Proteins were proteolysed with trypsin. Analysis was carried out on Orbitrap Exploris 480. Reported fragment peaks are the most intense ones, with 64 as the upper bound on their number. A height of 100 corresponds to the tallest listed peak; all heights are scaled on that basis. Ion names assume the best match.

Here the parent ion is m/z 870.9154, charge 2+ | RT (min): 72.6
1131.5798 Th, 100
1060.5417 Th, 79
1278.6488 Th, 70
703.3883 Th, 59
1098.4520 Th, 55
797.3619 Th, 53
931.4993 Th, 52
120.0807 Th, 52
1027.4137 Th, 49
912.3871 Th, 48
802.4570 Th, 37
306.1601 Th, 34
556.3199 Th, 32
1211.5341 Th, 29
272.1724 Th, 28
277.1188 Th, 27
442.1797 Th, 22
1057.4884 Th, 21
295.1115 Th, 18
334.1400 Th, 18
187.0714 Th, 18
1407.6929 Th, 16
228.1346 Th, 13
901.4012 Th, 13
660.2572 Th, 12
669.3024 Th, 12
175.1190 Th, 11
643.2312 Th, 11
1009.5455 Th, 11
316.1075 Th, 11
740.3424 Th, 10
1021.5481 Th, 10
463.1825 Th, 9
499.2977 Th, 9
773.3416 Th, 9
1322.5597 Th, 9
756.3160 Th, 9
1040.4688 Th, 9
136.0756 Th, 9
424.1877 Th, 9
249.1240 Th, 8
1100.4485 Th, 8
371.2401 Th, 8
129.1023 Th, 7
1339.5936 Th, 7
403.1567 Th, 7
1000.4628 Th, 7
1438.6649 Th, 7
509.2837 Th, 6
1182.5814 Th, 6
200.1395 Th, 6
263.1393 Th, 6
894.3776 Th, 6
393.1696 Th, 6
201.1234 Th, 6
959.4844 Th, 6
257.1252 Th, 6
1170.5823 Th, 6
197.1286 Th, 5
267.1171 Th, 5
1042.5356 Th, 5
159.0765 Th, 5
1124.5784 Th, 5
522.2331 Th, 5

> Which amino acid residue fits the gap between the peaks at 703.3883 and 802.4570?
The step is 99.0687; valine (V) has residue mass 99.0684 and matches it.

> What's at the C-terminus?
R, that is, arginine.

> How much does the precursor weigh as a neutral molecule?
1739.816 Da, i.e. (m/z − 1.00728) × 2.

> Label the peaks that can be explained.
y1 at 175.1190, y2 at 272.1724, y3 at 371.2401, y5 at 499.2977, y6 at 556.3199, y7 at 703.3883, y8 at 802.4570, y9 at 931.4993, y10 at 1060.5417, y11 at 1131.5798, y12 at 1278.6488, y13 at 1407.6929, b2 at 187.0714, b3 at 334.1400, b4 at 463.1825, y10-H2O at 1042.5356, a2 at 159.0765, VP internal at 197.1286, GAV internal at 228.1346, EF-CO internal at 249.1240, EF internal at 277.1188, FEF internal at 424.1877, imm. F at 120.0807

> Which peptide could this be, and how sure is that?
GEFEFAEEVFGGAVPR
Match confidence: 0.99

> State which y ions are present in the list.
y1, y2, y3, y5, y6, y7, y8, y9, y10, y11, y12 and y13.

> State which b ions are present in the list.
b2, b3 and b4.

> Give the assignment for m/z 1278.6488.
The identity of the m/z 1278.6488 peak is y12: the last 12 residues (FAEEVFGGAVPR), charge 1+.